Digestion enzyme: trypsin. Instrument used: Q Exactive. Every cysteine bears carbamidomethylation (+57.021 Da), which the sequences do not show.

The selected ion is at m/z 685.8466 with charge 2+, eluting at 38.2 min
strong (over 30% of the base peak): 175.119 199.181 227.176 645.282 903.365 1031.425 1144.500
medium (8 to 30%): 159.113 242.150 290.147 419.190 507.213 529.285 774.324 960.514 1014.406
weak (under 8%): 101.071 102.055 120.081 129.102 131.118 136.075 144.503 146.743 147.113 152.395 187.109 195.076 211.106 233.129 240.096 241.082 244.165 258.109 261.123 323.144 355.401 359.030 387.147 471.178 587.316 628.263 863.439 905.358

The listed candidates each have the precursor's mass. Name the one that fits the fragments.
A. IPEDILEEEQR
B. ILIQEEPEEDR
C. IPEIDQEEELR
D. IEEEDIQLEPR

Option B: ILIQEEPEEDR. Per candidate, the matched b and y ions number 1 for A, 10 for B, 1 for C and 1 for D.

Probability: 99%
Peak assignments:
Imm-Q 101.071
Imm-E 102.055
y1 175.119
a2 199.181
b2 227.176
int QE-H2O 240.096
int IQ 242.150
int QE 258.109
y2 290.147
y5++ 323.144
int QEE 387.147
y3 419.190
y8-H2O++ 507.213
y5-NH3 628.263
y5 645.282
y6 774.324
y7 903.365
y8-NH3 1014.406
y8 1031.425
y9 1144.500